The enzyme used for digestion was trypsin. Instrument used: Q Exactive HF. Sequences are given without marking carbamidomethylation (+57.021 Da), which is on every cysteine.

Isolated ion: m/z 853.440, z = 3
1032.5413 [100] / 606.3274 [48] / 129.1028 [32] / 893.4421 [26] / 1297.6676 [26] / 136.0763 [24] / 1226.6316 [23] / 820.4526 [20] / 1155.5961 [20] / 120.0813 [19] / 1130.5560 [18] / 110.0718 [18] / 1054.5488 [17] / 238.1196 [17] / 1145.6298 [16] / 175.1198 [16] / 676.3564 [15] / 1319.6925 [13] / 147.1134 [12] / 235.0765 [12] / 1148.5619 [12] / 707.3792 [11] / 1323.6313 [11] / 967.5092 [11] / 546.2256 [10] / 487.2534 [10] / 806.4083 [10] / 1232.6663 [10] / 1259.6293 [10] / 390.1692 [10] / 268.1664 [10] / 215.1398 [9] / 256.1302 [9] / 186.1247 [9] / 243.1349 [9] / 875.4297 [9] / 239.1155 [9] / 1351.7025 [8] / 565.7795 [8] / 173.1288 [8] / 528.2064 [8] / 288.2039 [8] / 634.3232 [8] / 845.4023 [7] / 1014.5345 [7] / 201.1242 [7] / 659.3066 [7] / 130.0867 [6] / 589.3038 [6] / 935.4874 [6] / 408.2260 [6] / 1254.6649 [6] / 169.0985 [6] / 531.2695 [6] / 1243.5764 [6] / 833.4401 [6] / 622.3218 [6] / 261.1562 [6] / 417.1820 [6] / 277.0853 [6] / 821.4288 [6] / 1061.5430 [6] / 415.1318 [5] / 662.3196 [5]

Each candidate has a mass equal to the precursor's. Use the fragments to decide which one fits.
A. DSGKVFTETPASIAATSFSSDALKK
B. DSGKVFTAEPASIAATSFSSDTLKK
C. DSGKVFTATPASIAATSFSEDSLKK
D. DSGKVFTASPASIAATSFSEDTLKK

Answer: D
Totals of matched b and y ions: 3 for A, 4 for B, 4 for C and 14 for D.

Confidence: confident, 99%
Interpreted peaks:
mz,ion
120.0813,Imm-F
129.1028,y_1-H2O
130.0867,y_1-NH3
147.1134,y_1
238.1196,int. ASP-H2O
256.1302,int. ASP
487.2534,b_5
531.2695,b_11(2+)
565.7795,b_12-H2O(2+)
606.3274,a_6
622.3218,b_13-H2O(2+)
634.3232,b_6
806.4083,b_8
820.4526,y_7
833.4401,y_16(2+)
875.4297,b_9-H2O
893.4421,b_9
967.5092,y_8
1054.5488,y_9
1130.5560,b_12-H2O
1148.5619,b_12
1155.5961,y_10
1226.6316,y_11
1297.6676,y_12